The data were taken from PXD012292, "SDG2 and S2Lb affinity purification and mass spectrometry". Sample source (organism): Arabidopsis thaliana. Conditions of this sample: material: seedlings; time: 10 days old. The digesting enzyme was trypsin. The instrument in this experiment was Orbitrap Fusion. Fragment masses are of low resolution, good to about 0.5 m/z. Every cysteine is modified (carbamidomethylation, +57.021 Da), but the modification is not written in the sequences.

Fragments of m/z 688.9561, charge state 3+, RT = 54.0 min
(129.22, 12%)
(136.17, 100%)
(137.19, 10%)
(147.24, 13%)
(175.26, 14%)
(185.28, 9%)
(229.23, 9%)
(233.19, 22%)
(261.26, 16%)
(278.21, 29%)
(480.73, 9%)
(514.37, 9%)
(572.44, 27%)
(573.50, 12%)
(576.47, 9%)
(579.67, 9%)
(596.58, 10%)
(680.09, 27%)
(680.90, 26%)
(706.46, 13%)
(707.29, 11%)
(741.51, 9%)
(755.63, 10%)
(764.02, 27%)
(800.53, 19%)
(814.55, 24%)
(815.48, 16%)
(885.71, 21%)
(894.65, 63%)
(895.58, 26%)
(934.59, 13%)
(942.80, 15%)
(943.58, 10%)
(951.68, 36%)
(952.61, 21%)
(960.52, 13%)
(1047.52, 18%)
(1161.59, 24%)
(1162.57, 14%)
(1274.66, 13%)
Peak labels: y1 +R at 175.26, y4 +SYF at 572.44, y6 +ID at 800.53, y7 +C at 960.52, y7(2+) at 480.73, y8 +S at 1047.52, y9 +N at 1161.59, y10 +I at 1274.66, y11(2+) +H at 706.46, y12(2+) +N(deam) at 764.02, y13(2+) +T at 814.55, y14(2+) +C at 894.65, y15(2+) +N at 951.68, b2 +YN at 278.21, imm. Y at 136.17, y4 M+1 at 573.50, y9 M+1 at 1162.57
What it could be:
1) YNCTN(deam)HINSCIDSYFR, probability 0.85
2) YNCTNHIN(deam)SCIDSYFR, probability 0.10
Calculated monoisotopic mass: 2063.8466 Da | Explained intensity: 58% | Bonds covered: 12 of 15 | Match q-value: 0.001 | From protein: Acetyl-coenzyme A carboxylase carboxyl transferase subunit beta, chloroplastic (accD, P56765) | Protein's organism: Arabidopsis thaliana | Observed mass: 2063.846 Da